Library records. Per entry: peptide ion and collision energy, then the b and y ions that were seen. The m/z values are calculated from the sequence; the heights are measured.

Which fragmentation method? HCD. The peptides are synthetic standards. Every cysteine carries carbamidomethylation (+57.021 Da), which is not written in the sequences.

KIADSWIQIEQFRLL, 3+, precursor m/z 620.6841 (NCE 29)
132.1019 45 y1
242.1863 11 b2
245.1860 10 y2
313.2234 29 b3
351.1845 10 b6 2+
401.2871 16 y3
407.7265 8 b7 2+
428.2504 8 b4
548.3555 40 y4
676.4141 73 y5
701.3617 96 b6
805.4567 100 y6
808.4332 13 b13 2+
814.4457 46 b7
864.9752 8 b14 2+
918.5407 80 y7
1046.5994 31 y8

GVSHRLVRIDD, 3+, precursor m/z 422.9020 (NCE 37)
134.0448 60 y1
157.0972 15 b2
249.0717 10 y2
375.2245 13 b7 2+
443.7589 10 y7 2+
512.2883 22 y8 2+
555.8044 100 y9 2+
730.4094 14 y6

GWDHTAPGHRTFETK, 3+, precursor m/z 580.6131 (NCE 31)
147.1128 47 y1
244.1080 44 b2
248.1605 100 y2
359.1350 10 b3
377.2031 3 y3
459.7432 4 y7 2+
496.1939 15 b4
524.2715 2 y4
536.7803 56 y9 2+
558.2601 7 b10 2+
572.2989 53 y10 2+
597.2416 17 b5
608.7839 4 b11 2+
622.8228 48 y11 2+
668.2787 18 b6
691.3522 41 y12 2+
746.8395 71 b13 2+
748.8657 40 y13 2+
781.4203 3 y6
797.3633 22 b14 2+
822.3529 3 b8
918.4792 2 y7
959.4119 3 b9
975.5007 3 y8
1072.5535 20 y9
1143.5906 8 y10
1244.6382 4 y11

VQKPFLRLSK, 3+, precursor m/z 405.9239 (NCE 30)
147.1128 19 y1
228.1343 25 b2
234.1448 3 y2
347.2289 2 y3
430.7713 93 y7 2+
494.8188 100 y8 2+
558.8480 19 y9 2+
616.4141 10 y5
763.4825 16 y6
860.5353 64 y7

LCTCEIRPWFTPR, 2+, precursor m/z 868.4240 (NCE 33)
175.1190 39 y1
272.1717 34 y2
274.1220 32 b2
373.2194 17 y3
536.8062 48 y8 2+
664.2429 13 b5
731.8666 13 y11 2+
803.4199 100 y6
811.8820 10 y12 2+
933.4281 44 b7
1216.5602 8 b9
1363.6285 13 b10
1464.6763 36 b11

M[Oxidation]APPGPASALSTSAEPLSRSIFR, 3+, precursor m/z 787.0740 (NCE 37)
175.1190 29 y1
219.0798 18 b2
316.1326 9 b3
322.1874 6 y2
488.2903 50 y8 2+
682.3701 42 y12 2+
725.8860 40 y13 2+
782.4281 36 y14 2+
817.9467 31 y15 2+
861.4626 53 y16 2+
896.9813 25 y17 2+
945.5076 47 y18 2+
974.0184 81 y19 2+
975.5734 9 y8
1022.5447 100 y20 2+
1071.0712 34 y21 2+

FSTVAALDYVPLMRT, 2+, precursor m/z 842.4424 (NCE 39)
120.0655 10 y1
235.1077 27 b2
276.1666 17 y2
407.2071 12 y3
617.3439 99 y5
716.4124 36 y6
879.4757 100 y7
994.5026 51 y8
1107.5867 56 y9
1178.6238 48 y10
1249.6609 71 y11
1348.7294 11 y12

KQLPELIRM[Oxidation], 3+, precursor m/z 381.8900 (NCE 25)
166.0532 9 y1
218.1228 10 y3 2+
234.1525 4 b4 2+
257.1608 3 b2
274.6649 18 y4 2+
298.6738 6 b5 2+
322.1544 36 y2
355.2158 3 b6 2+
370.2449 75 b3
387.7126 14 y6 2+
435.2384 100 y3
467.2976 22 b4
489.8084 2 b8 2+
508.2839 2 y8 2+
548.3225 66 y4
596.3402 68 b5
677.3651 11 y5
709.4243 14 b6
774.4178 2 y6